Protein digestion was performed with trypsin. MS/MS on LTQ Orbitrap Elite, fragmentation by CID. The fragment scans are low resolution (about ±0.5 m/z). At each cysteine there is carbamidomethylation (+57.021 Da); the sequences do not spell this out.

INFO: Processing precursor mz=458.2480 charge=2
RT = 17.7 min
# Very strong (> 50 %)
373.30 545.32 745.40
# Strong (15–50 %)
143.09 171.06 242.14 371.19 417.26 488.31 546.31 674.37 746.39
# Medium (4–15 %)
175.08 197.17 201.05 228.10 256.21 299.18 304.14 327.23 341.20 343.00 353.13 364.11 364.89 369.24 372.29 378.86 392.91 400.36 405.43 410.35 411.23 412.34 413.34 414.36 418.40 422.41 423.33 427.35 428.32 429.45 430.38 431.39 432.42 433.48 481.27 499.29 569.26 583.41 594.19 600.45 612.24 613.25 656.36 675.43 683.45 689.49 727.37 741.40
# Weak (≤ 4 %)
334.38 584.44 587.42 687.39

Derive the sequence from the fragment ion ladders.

The 2+ precursor at m/z 458.2480 corresponds to a neutral mass of 914.481 Da.

The y series is read from the C-terminus and starts from water plus a proton (19.018):
y1 175.08: +156.06 = R
y2 304.14: +129.06 = E
y3 417.26: +113.12 = L/I
y4 488.31: +71.05 = A
y5 545.32: +57.01 = G
y6 674.37: +129.05 = E
y7 745.40: +71.03 = A
Gap from the last y ion to MH+: 170.09 = a mass that would fit A + V, or G + L/I

Series: b; read from: N-terminus; start: a proton (1.007):
b2 171.06: +170.05 = a mass that would fit A + V, or G + L/I
b3 242.14: +71.08 = A
b4 371.19: +129.05 = E
b5 428.32: +57.13 = G
b6 499.29: +70.97 = A
b7 612.24: +112.95 = L/I
b8 741.40: +129.16 = E
Remainder from the last b ion to MH+ minus water: 156.08 = R

These steps get as far as {170.05}AEGALER, leaving the gaps open. I and L are not distinguished.

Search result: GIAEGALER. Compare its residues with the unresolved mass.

170.05 = GI (calculated 170.106)
Its calculated mass is 914.482 Da, and the precursor gives 914.481.

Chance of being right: 0.99
Peak identities:
175.08 y1
304.14 y2
417.26 y3
488.31 y4
545.32 y5
674.37 y6
745.40 y7
373.30 y7^2
171.06 b2
242.14 b3
371.19 b4
428.32 b5
499.29 b6
612.24 b7
741.40 b8
656.36 y6-H2O
727.37 y7-H2O
353.13 b4-H2O
481.27 b6-H2O
143.09 a2
372.29 b4+i
418.40 y3+i
546.31 y5+i
613.25 b7+i
675.43 y6+i
746.39 y7+i